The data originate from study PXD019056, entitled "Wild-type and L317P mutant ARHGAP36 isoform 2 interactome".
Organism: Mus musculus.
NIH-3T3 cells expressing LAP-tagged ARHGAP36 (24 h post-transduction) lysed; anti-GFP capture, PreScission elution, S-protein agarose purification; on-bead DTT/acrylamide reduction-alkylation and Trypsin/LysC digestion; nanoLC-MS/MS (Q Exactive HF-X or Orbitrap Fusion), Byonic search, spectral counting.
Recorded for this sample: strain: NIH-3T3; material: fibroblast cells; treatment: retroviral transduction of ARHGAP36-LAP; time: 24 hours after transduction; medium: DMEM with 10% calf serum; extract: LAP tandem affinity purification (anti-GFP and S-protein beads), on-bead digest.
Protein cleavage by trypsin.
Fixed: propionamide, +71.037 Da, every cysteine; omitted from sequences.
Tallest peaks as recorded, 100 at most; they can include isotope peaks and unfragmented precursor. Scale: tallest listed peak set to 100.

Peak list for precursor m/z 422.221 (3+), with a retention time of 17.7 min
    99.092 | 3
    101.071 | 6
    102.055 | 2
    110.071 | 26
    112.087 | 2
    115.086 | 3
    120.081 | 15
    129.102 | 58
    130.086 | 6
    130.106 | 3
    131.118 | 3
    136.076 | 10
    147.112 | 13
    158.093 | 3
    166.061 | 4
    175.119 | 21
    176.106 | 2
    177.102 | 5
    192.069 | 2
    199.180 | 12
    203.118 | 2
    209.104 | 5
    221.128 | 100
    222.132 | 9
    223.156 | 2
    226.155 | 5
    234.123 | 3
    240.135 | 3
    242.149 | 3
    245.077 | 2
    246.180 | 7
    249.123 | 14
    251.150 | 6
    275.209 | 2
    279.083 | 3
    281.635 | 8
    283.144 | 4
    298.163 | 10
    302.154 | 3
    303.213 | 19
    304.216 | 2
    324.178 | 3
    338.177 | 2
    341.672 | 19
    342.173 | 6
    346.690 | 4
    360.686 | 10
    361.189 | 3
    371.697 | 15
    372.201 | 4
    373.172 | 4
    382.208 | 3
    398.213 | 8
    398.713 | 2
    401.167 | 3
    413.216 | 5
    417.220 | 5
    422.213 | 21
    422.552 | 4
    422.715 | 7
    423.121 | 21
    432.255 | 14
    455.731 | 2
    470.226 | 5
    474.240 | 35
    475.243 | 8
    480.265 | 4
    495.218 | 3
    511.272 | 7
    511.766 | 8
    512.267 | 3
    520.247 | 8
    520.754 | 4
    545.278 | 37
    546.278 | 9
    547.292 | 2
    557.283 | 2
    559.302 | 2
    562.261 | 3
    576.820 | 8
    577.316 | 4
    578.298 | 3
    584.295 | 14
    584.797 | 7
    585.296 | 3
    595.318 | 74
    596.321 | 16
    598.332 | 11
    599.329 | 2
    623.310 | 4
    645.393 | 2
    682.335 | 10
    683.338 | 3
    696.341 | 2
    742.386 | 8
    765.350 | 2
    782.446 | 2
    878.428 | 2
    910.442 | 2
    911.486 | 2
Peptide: PKEDIHAGGGGAR - 0.90
PTMs: none
Share of listed intensity explained: 30%
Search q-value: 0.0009
Source protein: Heterogeneous nuclear ribonucleoprotein A0 (Hnrnpa0, Q9CX86)
Protein positions: 175-187
Taxon: Mus musculus
Peptide ends: one end was not made by the enzyme
Marked peaks:
- imm. E, 102.055
- imm. H, 110.071
- imm. R-NH3, 112.087
- y1-NH3, 158.093
- y1, 175.119
- b2, 226.155
- y8²⁺, 341.672
- y8²⁺ iso1, 342.173
- b6²⁺, 360.686
- b6²⁺ iso1, 361.189
- int KED, 373.172
- y9²⁺, 398.213
- y9²⁺ iso1, 398.713
- y5, 417.220
- y10²⁺, 455.731
- b4, 470.226
- y6, 474.240
- y6 iso1, 475.243
- int EDIH, 495.218
- y11²⁺, 520.247
- y11²⁺ iso1, 520.754
- y7, 545.278
- y7 iso1, 546.278
- y12²⁺, 584.295
- y12²⁺ iso1, 584.797
- y12²⁺ iso2, 585.296
- y8, 682.335
- y8 iso1, 683.338
- y10, 910.442